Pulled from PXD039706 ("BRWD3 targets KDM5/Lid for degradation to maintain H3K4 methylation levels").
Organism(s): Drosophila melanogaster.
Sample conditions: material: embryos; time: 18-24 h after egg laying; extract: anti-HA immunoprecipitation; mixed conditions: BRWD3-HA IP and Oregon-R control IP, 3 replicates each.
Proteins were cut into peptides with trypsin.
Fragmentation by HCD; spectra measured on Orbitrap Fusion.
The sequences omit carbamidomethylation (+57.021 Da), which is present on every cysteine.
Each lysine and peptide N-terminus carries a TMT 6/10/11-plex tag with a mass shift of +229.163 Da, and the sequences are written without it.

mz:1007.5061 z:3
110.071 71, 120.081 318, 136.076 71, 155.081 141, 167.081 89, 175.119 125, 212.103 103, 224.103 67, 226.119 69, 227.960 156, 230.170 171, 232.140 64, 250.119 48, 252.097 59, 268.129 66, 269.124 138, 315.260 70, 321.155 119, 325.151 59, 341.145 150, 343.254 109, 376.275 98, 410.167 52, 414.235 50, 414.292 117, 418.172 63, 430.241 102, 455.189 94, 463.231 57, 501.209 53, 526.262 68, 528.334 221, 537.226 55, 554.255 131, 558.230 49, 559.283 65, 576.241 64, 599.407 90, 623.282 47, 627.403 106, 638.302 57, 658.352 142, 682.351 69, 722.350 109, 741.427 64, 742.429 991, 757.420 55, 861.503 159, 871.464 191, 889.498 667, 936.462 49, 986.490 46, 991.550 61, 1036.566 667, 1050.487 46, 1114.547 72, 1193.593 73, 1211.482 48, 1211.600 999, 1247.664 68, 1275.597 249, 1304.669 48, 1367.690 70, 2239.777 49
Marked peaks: [(175.119, "y1"), (212.103, "y3++"), (623.282, "y5"), (722.350, "y6"), (1050.487, "y9"), (1275.597, "y12"), (638.302, "y12++"), (343.254, "b1"), (414.292, "b2"), (528.334, "b3"), (627.403, "b4"), (742.429, "b5"), (889.498, "b6"), (1036.566, "b7"), (1247.664, "b9"), (430.241, "y4-CH4SO"), (559.283, "y5-CH4SO"), (658.352, "y6-CH4SO"), (757.420, "y7-CH4SO"), (871.464, "y8-CH4SO"), (986.490, "y9-CH4SO"), (1114.547, "y11-CH4SO"), (1211.600, "y12-CH4SO"), (1367.690, "y14-CH4SO"), (315.260, "a1"), (599.407, "a4"), (861.503, "a6"), (155.081, "internal GP"), (226.119, "internal PGA"), (269.124, "internal PNG"), (341.145, "internal PGAD"), (455.189, "internal PGADN"), (554.255, "internal PNGPST"), (120.081, "imm. F"), (230.170, "intact tag")]
Proposed peptide: LANVDFFPNGPSTGVPGADNVVEATM[Oxidation]R
Match confidence: 99%
Formula: C129[13C]4H207N34[15N]O43S; Calculated monoisotopic mass: 3019.4912 Da; Error: +1.7 ppm; Share of listed intensity explained: 78%; Bonds covered: 14 of 26; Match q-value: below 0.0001; Neutral mass: 3019.496 Da